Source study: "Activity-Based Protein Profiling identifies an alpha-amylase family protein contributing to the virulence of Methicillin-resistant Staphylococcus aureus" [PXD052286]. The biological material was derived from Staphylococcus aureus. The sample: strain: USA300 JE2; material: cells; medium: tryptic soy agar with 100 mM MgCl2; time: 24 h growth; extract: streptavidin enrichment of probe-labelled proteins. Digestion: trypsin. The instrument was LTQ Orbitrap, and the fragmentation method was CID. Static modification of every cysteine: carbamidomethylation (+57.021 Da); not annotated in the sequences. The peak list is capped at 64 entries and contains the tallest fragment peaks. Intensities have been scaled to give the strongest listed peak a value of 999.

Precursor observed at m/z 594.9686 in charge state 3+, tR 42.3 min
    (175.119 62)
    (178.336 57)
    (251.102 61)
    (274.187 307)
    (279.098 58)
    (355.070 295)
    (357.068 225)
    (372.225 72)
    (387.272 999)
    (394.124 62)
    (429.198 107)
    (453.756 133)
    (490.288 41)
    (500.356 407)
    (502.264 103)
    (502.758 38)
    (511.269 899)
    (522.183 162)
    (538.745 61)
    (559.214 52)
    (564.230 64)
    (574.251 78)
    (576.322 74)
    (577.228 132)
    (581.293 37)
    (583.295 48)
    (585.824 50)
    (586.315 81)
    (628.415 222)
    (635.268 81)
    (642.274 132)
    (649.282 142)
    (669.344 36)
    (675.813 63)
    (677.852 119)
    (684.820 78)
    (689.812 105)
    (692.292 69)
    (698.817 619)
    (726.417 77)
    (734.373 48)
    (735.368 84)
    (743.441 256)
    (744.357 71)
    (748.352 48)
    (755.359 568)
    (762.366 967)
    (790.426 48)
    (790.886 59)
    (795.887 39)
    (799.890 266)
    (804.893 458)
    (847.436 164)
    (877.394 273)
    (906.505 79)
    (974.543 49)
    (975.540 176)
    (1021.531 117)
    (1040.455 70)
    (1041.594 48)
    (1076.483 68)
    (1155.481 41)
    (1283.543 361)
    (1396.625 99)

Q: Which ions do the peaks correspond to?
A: 175.119 = y(1) +R | 274.187 = y(2) +V | 387.272 = y(3) +I | 500.356 = y(4) +I | 628.415 = y(5) +Q | 743.441 = y(6) +D | 372.225 = y(6)++ | 906.505 = y(7) +Y | 453.756 = y(7)++ | 1021.531 = y(8) +D | 511.269 = y(8)++ | 677.852 = y(11)++ +YGI | 735.368 = y(12)++ +D | 799.890 = y(13)++ +E | 429.198 = b(4) | 649.282 = b(6) +YG | 762.366 = b(7) +I | 877.394 = b(8) +D | 1040.455 = b(9) +Y | 1155.481 = b(10) +D | 1283.543 = b(11) +Q | 1396.625 = b(12) +I | 726.417 = y(6)-NH3 | 502.264 = y(8)-H2O++ | 502.758 = y(8)-NH3++ | 669.344 = y(11)-NH3++ | 790.886 = y(13)-H2O++ | 574.251 = b(5)-H2O | 744.357 = b(7)-H2O | 734.373 = a(7) | 251.102 = internal DY-CO | 279.098 = internal DY | 394.124 = internal DYD | 522.183 = internal DYDQ

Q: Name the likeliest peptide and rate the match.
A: ALEDYGIDYDQIIVR
Est. probability: 99%
Lower-ranked matches: -

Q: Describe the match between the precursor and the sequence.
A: The calculated m/z equals 594.9685; accordingly, the error equals +0.2 ppm.

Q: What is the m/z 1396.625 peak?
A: m/z 1396.625 is due to b(12), that is, the first 12 residues (ALEDYGIDYDQI), charge 1+.